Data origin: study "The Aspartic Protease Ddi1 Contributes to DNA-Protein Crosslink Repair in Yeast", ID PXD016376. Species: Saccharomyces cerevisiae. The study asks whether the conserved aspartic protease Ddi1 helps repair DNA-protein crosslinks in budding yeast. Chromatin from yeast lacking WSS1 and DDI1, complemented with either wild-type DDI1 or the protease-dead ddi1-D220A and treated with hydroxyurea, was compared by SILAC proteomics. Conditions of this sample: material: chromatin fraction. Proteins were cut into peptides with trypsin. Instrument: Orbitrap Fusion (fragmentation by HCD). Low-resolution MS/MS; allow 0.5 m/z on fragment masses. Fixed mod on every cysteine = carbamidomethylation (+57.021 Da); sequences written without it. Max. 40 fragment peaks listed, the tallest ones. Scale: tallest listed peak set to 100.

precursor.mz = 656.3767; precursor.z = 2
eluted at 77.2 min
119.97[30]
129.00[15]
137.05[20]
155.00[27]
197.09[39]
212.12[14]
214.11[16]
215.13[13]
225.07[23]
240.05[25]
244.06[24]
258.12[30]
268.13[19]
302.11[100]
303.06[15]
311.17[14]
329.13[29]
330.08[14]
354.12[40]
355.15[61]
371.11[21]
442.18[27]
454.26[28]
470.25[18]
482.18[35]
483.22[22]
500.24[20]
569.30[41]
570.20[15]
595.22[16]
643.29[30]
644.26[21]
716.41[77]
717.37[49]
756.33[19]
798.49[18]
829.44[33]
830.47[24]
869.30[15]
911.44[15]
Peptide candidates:
- VPFGVVAQIVPW, probability 70%
- another sequence or form, probability 30%
Marked peaks: 302.11 y2, 197.09 b2, 500.24 b5, 798.49 b8, 482.18 b5-18, 911.44 y8 or b9, 119.97 imm(F)